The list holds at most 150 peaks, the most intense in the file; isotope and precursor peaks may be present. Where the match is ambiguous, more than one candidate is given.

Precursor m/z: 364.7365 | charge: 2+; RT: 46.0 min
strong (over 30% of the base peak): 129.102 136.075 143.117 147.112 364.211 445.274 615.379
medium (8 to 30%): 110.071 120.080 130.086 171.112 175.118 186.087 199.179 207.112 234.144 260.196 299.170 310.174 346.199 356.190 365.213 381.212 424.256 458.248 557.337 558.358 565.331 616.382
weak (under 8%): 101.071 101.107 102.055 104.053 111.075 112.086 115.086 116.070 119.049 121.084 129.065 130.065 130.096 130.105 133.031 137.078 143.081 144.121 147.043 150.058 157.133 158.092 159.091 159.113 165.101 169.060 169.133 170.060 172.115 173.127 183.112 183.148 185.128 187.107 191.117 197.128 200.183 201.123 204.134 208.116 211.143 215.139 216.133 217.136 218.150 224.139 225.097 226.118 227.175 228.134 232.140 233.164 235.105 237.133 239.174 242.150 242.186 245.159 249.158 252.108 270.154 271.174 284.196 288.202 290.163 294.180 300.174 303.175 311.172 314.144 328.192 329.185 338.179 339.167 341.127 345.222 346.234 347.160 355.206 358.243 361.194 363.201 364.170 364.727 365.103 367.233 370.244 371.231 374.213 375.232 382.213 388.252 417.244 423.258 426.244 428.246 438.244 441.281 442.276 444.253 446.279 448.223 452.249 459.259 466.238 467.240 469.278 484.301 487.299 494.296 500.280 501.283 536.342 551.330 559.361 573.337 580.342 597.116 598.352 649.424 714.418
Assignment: LGIGQLK
ID confidence: confident, 99%
Alternative assignments: -
PTMs: none; Formula: C33H61N9O9; Calculated monoisotopic mass: 727.4592 Da; Matched intensity: 46%; Bond coverage: 6 of 6; Source protein: GTP pyrophosphokinase (VC_2451, H9L4Q9); Residues: 188-194; Neutral mass: 727.458 Da; Order not shown by the fragments: none
Peaks accounted for: y1 147.112, y2 260.196, y3 388.252, y4 445.274, y5 558.358, y6 615.379, b2 171.112, b3 284.196, b5 469.278, y1-H2O 129.102, y1-NH3 130.086, y2-H2O 242.186, y3-H2O 370.244, y3-NH3 371.231, y4-NH3 428.246, y6-NH3 598.352, b5-NH3 452.249, b6-NH3 565.331, a2 143.117, a5 441.281, internal GIG 228.134, internal IGQ 299.170, internal GIGQ 356.190, Q immonium 101.071, K immonium 101.107, a2 isotope 144.121, b2 isotope 172.115, internal IGQ isotope 300.174, y4 isotope 446.279, y5 isotope 559.361, y6 isotope 616.382

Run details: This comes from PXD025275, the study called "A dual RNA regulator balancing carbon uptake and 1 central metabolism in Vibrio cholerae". Species of origin: Vibrio cholerae O1 biovar El Tor str. N16961. Sample conditions: material: cell lysate immunoprecipitate; genotype: wild type with SPA-tagged vcdP over-expression plasmid; treatment: anti-FLAG pull-down; medium: LB; time: mid-log phase. Protease: trypsin. How were the spectra acquired? On Q Exactive Plus, using HCD.